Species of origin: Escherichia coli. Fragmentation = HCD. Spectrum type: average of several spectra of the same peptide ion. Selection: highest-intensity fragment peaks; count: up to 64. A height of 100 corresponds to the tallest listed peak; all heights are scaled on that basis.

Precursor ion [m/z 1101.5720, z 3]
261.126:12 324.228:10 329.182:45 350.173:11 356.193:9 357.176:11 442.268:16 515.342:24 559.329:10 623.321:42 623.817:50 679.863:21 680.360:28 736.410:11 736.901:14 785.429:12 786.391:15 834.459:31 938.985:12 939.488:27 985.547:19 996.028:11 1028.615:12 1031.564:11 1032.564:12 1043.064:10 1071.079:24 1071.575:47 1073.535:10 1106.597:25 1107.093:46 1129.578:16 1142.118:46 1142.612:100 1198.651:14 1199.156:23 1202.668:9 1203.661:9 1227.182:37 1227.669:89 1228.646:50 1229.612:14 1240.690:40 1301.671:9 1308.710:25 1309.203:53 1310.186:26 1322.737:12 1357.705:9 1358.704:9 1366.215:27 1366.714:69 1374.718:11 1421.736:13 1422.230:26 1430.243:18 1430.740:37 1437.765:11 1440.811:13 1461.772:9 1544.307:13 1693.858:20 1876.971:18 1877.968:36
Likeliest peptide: TLN[+0.9840]LQDYGIAAGNSANLIILPAEN[+0.9840]GFDALRR [50%]; else TLN[+0.9840]LQDYGIAAGN[+0.9840]SANLIILPAENGFDALRR [30%]; else TLNLQ[+0.9840]DYGIAAGNSANLIILPAEN[+0.9840]GFDALRR [5%]
The peaks do not settle the modification site.
Source protein: Cytosine deaminase (codA, P25524) | Residues: 361-391
Identified fragments for the first candidate: 515.34: y4 | 834.46: y7 | 623.82: y11^2+ | 680.36: y12^2+ | 736.90: y13^2+ | 1043.06: y19^2+ | 1071.58: y20^2+ | 1107.09: y21^2+ | 1142.61: y22^2+ | 1199.16: y23^2+ | 1227.67: y24^2+ | 1309.20: y25^2+ | 1366.71: y26^2+ | 1430.74: y27^2+ | 1357.71: y26-H2O^2+ | 1421.74: y27-H2O^2+ | 1422.23: y27-NH3^2+ | 324.23: internal-ILP | 357.18: internal-N[+0.9840]LQ